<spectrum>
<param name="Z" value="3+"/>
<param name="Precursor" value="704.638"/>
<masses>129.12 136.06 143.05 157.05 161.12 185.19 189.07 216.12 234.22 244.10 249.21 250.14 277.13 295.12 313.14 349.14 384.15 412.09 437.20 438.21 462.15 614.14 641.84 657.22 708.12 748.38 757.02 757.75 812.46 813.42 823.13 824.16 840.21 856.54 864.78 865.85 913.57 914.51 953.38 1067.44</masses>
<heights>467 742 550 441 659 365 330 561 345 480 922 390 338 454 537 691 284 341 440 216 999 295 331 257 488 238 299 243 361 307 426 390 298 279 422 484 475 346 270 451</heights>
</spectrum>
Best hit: STPSQVTSEEKDGHS(+79.97)PMSK
P(correct): 0.99
Modifications: phosphorylation on S15
Chemical formula: C82H135N24O37PS
Neutral mass: 2110.892 Da
Labelled peaks: 129.12: y1-H2O | 161.12: a2 | 189.07: b2 | 234.22: y2 | 384.15: y6²⁺ | 462.15: y4 | 614.14: y11-H3PO4²⁺ | 657.22: y12-H3PO4²⁺ | 757.02: y13²⁺ | 757.75: y14-H3PO4²⁺ | 823.13: y7 | 840.21: y8-H3PO4 | 913.57: y17-H3PO4²⁺ or y16²⁺ | 953.38: y17-H2O²⁺

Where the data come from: Sample source (organism): Mus musculus. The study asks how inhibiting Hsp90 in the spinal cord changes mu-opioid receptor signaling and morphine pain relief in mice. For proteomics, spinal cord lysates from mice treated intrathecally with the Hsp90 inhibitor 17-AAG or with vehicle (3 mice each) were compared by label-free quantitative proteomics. Recorded for this sample: material: spinal cord lysate; extract: SDS-PAGE gel slice, in-gel trypsin digest. Acquisition was done on Orbitrap Fusion Lumos. MS2 resolution: low (0.5 m/z tolerance).